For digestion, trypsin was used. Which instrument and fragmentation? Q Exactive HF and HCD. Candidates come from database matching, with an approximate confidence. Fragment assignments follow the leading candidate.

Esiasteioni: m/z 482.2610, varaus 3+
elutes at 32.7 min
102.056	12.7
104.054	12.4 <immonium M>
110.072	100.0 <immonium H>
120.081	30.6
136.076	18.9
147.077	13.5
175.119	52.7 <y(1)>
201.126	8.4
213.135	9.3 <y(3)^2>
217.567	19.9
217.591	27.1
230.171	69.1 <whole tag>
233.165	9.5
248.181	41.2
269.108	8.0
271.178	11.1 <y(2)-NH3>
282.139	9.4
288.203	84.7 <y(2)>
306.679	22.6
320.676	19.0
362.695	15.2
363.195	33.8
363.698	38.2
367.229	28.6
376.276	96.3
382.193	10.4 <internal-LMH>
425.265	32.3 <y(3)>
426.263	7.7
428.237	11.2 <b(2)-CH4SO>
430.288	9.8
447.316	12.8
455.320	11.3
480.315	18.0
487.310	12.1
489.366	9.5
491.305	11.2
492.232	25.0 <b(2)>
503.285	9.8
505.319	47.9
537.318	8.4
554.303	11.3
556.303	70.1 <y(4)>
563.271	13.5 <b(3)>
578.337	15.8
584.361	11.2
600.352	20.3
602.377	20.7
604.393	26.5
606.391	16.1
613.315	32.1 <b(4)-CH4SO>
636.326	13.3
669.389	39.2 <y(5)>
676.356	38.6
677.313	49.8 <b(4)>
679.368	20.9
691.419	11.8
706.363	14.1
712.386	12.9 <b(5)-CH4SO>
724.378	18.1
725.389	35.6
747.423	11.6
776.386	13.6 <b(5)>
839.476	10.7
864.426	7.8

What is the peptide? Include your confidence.
[TMT6plex]-M[Oxidation]DANVLMHLR (confidence 99%)

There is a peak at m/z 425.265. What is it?
m/z 425.265 is identified as y(3), representing the last 3 residues (HLR), charge 1+.

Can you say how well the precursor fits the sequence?
Error in ppm: +5.7 (calculated m/z 482.2583).